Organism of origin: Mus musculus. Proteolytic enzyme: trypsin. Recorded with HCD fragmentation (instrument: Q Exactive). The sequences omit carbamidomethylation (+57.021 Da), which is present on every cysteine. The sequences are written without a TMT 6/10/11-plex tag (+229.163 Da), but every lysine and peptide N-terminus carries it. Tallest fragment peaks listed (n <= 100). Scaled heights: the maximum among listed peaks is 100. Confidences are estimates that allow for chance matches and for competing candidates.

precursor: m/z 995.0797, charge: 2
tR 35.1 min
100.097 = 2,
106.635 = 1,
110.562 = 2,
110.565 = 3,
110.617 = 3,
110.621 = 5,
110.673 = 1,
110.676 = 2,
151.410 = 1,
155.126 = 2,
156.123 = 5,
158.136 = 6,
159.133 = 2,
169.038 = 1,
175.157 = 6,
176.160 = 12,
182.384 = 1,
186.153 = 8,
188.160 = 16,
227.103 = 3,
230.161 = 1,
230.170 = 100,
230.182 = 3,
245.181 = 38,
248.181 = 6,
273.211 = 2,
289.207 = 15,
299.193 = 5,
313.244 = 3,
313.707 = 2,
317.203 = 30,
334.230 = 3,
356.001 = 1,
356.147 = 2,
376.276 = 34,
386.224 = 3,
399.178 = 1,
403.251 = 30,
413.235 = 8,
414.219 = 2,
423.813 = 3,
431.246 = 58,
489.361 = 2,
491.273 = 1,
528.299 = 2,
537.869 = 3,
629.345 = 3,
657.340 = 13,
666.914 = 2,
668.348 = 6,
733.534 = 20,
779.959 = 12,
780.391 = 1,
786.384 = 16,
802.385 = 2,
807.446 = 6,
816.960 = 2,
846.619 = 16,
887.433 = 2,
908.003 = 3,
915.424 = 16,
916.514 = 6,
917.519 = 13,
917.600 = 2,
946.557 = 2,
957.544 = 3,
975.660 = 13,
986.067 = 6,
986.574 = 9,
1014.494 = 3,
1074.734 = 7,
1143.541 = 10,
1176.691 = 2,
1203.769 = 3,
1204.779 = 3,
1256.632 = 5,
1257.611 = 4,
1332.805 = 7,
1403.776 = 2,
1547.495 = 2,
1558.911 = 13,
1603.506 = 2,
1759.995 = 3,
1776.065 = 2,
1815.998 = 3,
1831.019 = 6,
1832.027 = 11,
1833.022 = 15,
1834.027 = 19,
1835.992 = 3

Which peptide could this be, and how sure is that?
- SNPEEEVELKK [confident]

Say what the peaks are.
227.103,int(PE)
230.170,tag ion
289.207,a1
317.203,b1
356.147,int(PEE)
376.276,y1
403.251,a2
413.235,b2-H2O
414.219,b2-NH3
431.246,b2
528.299,b3
537.869,y5++
629.345,a4
657.340,b4
666.914,y7++
733.534,y2
779.959,y9++
786.384,b5
807.446,b10++
846.619,y3
887.433,a6
915.424,b6
975.660,y4
986.067,prec-H2O++
986.574,prec-NH3++
1014.494,b7
1074.734,y5
1143.541,b8
1203.769,y6
1204.779,y6 M+1
1256.632,b9
1332.805,y7
1558.911,y9

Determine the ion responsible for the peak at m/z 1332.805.
m/z 1332.805 is due to y7, that is, the last 7 residues (EEVELKK), charge 1+.

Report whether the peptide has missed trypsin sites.
Missed cleavage count: 1; located after K10.